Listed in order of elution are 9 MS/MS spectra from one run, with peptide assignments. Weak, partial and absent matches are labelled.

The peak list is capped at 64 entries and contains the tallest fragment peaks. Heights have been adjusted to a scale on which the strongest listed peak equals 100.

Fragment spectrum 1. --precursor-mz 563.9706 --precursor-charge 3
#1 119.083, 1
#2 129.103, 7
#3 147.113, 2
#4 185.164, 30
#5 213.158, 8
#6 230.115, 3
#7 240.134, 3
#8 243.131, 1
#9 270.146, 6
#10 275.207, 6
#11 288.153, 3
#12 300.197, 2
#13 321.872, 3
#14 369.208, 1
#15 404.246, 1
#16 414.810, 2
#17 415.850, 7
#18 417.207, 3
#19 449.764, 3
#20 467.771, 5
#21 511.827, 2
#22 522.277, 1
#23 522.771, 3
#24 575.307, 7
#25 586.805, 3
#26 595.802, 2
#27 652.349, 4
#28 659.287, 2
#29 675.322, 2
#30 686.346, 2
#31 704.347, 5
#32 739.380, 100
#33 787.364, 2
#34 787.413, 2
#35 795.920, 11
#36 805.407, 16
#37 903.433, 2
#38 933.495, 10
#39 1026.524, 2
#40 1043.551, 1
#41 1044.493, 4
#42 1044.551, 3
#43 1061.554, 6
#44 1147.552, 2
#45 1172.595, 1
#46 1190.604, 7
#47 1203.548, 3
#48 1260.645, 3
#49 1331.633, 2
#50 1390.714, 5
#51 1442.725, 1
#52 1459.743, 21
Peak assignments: 147.11: y1+; 275.21: y2+; 404.25: y3+; 575.31: y5+; 704.35: y6+; 805.41: y7+; 933.50: y8+; 1061.55: y9+; 1190.60: y10+; 595.80: y10++; 652.35: y11++; 1390.71: y12+; 739.38: y13++; 795.92: y14++; 213.16: b2+; 300.20: b3+; 1172.60: b11+; 586.81: b11++; 129.10: y1-H2O+; 686.35: y6-H2O+; 1043.55: y9-H2O+; 1044.55: y9-NH3+; 522.28: y9-H2O++; 522.77: y9-NH3++; 1459.74: y13-H2O+; 787.41: y14-NH3++; 369.21: b4-H2O+; 185.16: a2+; 243.13: int. IE; 270.15: int. ISS-H2O; 288.15: int. ISS
Potential peptides:
#1 VISSIEQKTEGNEKK - almost certain
Matched intensity: 83%; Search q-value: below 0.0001

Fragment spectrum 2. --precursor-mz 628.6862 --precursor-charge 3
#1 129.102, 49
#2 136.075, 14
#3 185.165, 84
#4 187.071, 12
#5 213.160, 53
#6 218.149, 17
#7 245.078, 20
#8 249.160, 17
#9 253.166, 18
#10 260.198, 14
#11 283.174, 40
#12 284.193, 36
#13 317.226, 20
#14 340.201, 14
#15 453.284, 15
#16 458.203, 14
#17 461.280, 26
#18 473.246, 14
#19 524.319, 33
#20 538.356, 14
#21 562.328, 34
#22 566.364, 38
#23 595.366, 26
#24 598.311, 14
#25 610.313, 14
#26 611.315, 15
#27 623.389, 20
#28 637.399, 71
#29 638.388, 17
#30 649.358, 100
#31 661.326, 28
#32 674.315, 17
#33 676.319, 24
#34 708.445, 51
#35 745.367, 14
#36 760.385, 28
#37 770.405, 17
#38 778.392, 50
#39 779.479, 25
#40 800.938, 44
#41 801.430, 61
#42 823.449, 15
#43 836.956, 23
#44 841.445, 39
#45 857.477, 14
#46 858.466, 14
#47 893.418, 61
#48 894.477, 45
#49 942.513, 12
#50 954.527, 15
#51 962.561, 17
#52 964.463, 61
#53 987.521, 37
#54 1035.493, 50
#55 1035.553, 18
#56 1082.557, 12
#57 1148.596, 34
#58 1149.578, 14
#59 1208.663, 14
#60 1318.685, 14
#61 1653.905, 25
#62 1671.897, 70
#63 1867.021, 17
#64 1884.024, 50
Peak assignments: 218.15: y2+; 461.28: y5+; 562.33: y6+; 649.36: y7+; 778.39: y8+; 893.42: y9+; 964.46: y10+; 1035.49: y11+; 1148.60: y12+; 1318.69: y14+; 800.94: y17++; 1671.90: y18+; 213.16: b2+; 284.19: b3+; 566.36: b6+; 623.39: b7+; 129.10: y1-H2O+; 760.39: y8-H2O+; 1653.91: y18-H2O+; 185.17: a2+; 187.07: int. AD; 245.08: int. DE; 340.20: int. PGKG; 453.28: int. PGKGI
Potential peptides:
#1 IVAPGKGILAADESTGSVAK - almost certain
Matched intensity: 50%; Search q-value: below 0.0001

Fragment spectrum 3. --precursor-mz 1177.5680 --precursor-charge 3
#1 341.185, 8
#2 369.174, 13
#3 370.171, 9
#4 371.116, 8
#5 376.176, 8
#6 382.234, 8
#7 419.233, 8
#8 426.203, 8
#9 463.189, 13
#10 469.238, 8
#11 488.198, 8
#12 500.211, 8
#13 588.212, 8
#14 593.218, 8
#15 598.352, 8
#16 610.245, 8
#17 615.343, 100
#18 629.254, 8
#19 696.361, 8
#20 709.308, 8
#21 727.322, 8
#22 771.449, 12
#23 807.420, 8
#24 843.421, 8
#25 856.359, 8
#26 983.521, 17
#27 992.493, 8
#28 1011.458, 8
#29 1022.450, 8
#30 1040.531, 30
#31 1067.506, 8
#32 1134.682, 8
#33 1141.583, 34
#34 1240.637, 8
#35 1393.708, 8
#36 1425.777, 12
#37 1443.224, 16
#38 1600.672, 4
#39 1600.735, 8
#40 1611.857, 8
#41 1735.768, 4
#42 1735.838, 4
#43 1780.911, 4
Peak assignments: 419.23: y4+; 615.34: y6+; 771.45: y8+; 983.52: y10+; 1040.53: y11+; 1141.58: y12+; 1240.64: y13+; 1443.22: y29++; 1735.84: y19-H2O+; 727.32: b8-H2O+; 856.36: b9-H2O+; 469.24: int. PVQGS
Potential peptides:
#1 SVGDGETVEFDVVEGEKGAEAANVTGPDGVPVQGSK - about even

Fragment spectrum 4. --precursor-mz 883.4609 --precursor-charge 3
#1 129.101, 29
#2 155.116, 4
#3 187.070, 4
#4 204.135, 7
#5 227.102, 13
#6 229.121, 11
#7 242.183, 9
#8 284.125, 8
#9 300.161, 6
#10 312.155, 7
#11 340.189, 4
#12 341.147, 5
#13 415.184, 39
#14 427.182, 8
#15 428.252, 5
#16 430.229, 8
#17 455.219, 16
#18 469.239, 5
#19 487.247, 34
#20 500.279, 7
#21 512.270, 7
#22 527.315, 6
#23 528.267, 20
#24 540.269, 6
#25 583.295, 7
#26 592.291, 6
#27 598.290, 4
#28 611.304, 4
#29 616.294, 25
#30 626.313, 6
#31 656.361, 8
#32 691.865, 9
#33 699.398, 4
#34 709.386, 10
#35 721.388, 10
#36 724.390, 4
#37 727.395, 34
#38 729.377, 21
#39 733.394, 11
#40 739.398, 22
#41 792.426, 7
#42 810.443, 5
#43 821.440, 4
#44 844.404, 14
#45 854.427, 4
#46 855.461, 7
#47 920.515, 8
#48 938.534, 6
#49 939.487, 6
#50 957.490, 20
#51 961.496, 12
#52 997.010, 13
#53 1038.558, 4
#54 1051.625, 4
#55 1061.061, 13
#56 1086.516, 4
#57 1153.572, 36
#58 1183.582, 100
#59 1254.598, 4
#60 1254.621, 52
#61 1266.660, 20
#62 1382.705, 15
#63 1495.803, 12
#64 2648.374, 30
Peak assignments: 204.14: y2+; 430.23: y4+; 487.25: y5+; 616.29: y6+; 729.38: y7+; 844.40: y8+; 957.49: y9+; 1086.52: y10+; 1183.58: y11+; 592.29: y11++; 1254.62: y12+; 1382.71: y13+; 691.87: y13++; 1495.80: y14+; 855.46: y16++; 961.50: y18++; 997.01: y19++; 1061.06: y20++; 821.44: y23+++; 187.07: b2+; 300.16: b3+; 415.18: b4+; 528.27: b5+; 656.36: b6+; 727.40: b7+; 939.49: b9+; 1038.56: b10+; 1153.57: b11+; 1266.66: b12+; 733.39: b14++; 129.10: y1-H2O+; 469.24: y5-H2O+; 598.29: y6-H2O+; 583.30: y11-H2O++; 739.40: y14-H2O++; 709.39: b7-H2O+; 724.39: b14-H2O++; 2648.37: parent+; 227.10: int. PE; 284.13: int. APD; 312.16: int. PDV; 340.19: int. PEI; 341.15: int. GPEG; 427.18: int. PDVD; 428.25: int. DIKA; 540.27: int. PDVDI
Potential peptides:
#1 ADIDIKAPDVDIKAPEIDIEGPEGK - almost certain
Matched intensity: 86%; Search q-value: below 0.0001

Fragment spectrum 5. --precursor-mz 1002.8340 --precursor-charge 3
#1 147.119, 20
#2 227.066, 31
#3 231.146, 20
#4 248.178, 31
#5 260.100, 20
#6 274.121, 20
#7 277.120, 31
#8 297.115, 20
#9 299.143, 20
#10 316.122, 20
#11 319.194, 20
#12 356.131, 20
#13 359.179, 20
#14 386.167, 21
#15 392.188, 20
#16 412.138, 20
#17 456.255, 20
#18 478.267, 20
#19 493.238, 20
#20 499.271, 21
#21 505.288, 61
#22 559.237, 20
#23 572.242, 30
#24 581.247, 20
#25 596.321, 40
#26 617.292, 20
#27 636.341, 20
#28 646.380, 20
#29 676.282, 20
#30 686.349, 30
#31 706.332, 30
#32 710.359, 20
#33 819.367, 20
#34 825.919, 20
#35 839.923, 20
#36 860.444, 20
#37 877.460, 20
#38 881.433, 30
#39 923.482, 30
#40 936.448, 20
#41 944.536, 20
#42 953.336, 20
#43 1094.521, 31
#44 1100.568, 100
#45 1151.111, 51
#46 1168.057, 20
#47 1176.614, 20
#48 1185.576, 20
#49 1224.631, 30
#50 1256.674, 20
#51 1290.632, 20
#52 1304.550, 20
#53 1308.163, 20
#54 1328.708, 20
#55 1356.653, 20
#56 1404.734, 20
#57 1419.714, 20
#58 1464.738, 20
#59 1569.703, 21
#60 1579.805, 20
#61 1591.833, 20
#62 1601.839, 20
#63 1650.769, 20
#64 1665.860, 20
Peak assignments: 319.19: y3+; 1100.57: y10+; 1151.11: y20++; 1224.63: y21++; 559.24: b5+; 1579.81: b13+; 839.92: b14++; 227.07: b2-H2O+; 1185.58: b21-NH3++; 386.17: int. AQAD
Potential peptides:
#1 (+42.01)-SDADKFLYVDRNLVNNPLAQADWATK - about even

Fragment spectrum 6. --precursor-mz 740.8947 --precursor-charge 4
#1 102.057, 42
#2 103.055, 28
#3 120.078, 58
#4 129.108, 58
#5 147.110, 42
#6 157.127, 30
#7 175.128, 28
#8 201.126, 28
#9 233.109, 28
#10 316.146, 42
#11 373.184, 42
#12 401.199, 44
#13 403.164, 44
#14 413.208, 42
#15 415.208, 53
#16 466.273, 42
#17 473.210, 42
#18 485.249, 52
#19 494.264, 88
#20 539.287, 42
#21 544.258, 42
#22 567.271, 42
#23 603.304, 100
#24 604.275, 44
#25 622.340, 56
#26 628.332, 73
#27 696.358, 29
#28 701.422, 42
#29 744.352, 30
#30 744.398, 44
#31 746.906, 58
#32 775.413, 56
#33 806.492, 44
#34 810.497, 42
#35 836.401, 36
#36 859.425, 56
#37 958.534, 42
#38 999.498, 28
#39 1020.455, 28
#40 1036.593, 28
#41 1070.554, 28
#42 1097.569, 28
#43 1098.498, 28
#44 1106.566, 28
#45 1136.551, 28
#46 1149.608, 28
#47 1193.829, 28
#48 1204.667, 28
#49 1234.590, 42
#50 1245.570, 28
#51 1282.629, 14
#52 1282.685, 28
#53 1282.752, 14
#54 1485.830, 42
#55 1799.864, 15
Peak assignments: 147.11: y1+; 494.26: y4+; 806.49: y7+; 1282.69: y11+; 746.91: y13++; 775.41: y14++; 622.34: y17+++; 401.20: b4+; 1485.83: y14-CH4SO+; 696.36: b7-NH3+; 102.06: imm. E
Potential peptides:
#1 AITDVVNVGIGGSDLGPLM(+15.99)VTEALKPYSK - highly likely
Matched intensity: 24%; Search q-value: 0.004

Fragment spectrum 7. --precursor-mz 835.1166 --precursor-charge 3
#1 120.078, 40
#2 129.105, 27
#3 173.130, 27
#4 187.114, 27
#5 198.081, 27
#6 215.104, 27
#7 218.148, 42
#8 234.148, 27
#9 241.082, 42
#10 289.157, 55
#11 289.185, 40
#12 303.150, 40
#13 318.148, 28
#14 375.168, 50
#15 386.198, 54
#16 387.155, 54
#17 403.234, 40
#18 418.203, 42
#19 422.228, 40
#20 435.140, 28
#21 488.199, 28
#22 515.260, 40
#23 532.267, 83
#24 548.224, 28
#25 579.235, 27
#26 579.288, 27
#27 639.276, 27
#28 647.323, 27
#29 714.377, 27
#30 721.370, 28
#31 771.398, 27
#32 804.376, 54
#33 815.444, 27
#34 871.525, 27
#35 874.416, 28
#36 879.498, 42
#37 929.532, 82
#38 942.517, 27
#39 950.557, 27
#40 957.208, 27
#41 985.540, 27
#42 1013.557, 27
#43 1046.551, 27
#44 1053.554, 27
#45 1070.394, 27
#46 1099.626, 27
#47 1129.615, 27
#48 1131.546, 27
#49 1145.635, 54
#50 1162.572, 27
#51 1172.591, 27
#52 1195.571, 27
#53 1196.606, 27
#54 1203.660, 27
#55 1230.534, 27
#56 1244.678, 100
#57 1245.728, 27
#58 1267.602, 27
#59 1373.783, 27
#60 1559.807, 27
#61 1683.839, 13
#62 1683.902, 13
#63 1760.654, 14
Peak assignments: 218.15: y2+; 289.19: y3+; 403.23: y4+; 871.53: y8+; 1244.68: y11+; 879.50: y17++; 215.10: b2+; 387.16: b4+; 1131.55: b12+; 386.20: y4-NH3+; 1129.62: y10-H2O+; 1683.90: y16-NH3+
Potential peptides:
#1 DVDGFLVGGASLKPEFIEIINAKA - highly likely
Matched intensity: 23%; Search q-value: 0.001

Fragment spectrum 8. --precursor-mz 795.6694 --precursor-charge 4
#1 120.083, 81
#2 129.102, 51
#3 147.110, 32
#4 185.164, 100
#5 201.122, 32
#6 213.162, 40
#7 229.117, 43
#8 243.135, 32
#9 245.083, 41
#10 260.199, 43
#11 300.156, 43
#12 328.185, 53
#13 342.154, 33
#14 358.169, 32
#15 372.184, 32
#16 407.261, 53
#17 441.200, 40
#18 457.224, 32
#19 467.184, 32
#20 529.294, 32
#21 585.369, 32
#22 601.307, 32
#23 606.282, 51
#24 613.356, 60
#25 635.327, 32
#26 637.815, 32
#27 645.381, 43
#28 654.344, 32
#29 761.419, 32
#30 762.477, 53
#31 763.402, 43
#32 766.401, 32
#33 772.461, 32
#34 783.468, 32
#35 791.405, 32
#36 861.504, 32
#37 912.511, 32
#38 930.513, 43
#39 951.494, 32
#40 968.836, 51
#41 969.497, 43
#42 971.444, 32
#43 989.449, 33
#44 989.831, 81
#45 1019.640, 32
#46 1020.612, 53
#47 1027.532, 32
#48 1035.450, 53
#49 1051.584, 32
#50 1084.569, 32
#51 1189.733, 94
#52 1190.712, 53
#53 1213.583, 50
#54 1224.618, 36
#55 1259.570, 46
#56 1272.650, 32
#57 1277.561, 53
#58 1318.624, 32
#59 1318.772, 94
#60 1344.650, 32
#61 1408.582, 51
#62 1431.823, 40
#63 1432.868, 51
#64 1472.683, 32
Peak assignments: 260.20: y2+; 407.26: y3+; 762.48: y6+; 1189.73: y10+; 1318.77: y11+; 1431.82: y12+; 951.49: y24+++; 989.83: y25+++; 1027.53: y26+++; 213.16: b2+; 328.19: b3+; 457.22: b4+; 129.10: y1-H2O+; 1472.68: b13-NH3+; 185.16: a2+; 791.41: parent-NH3++++; 300.16: int. IEG; 120.08: imm. F
Potential peptides:
#1 VLDELTM(+15.99)ARSDLEMQIEGLKEELIFLK - about even
#2 VLDELTMARSDLEM(+15.99)QIEGLKEELIFLK - about even
The fragments leave the site open.

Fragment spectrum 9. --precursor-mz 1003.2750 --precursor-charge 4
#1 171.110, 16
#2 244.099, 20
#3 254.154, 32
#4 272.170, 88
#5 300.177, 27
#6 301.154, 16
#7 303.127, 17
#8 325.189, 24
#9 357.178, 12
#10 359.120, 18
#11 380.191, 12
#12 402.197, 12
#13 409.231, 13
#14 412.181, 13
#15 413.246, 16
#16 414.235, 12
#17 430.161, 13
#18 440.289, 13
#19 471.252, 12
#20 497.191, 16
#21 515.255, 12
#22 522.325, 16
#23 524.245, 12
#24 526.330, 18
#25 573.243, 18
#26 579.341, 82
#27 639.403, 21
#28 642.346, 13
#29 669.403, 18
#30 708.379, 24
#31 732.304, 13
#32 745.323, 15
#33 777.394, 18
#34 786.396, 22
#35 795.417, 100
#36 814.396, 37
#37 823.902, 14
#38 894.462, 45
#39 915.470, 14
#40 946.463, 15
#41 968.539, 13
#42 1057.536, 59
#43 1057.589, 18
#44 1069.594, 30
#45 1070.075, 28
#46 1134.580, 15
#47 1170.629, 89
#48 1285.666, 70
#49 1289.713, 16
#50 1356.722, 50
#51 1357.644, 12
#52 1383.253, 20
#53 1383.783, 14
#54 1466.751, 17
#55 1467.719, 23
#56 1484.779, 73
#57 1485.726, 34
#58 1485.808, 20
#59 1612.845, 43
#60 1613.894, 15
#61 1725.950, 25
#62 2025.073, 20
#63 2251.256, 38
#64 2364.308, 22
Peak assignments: 272.17: y2+; 409.23: y3+; 522.33: y4+; 579.34: y5+; 708.38: y6+; 795.42: y7+; 894.46: y8+; 1057.54: y9+; 1170.63: y10+; 1285.67: y11+; 1612.85: y14+; 1725.95: y15+; 2025.07: y18+; 1069.59: y19++; 2251.26: y20+; 2364.31: y21+; 1383.25: y25++; 171.11: b2+; 471.25: b5+; 814.40: b8+; 777.39: y7-H2O+; 1466.75: y13-H2O+; 1467.72: y13-NH3+; 254.15: b3-H2O+; 325.19: b4-H2O+; 786.40: a8+; 301.15: int. TAQ; 359.12: int. QDD; 402.20: int. TSNV; 414.24: int. SNVL; 430.16: int. AQDD; 440.29: int. NVLI
Potential peptides:
#1 VATAQDDITGDGTTSNVLIIGELLKQADLYVSEGLHPR - almost certain
Matched intensity: 63%; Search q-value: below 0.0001

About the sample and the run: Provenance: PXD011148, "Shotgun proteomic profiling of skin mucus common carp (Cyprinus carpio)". Species sampled: Cyprinus carpio. The study examines how common carp skin mucus proteins change after exposure to the ciliate parasite Ichthyophthirius multifiliis. Fish were exposed by cohabitation with naturally infected gourami, and their skin mucus was sampled at 1 and 9 days post-exposure, alongside non-exposed controls (3 fish per group). Recorded for this sample: material: skin mucus; treatment: Ichthyophthirius multifiliis exposure by cohabitation; time: 9 days post-exposure; group: exposed 9 days. Peptides were produced with trypsin as the protease. Which instrument? TripleTOF 5600.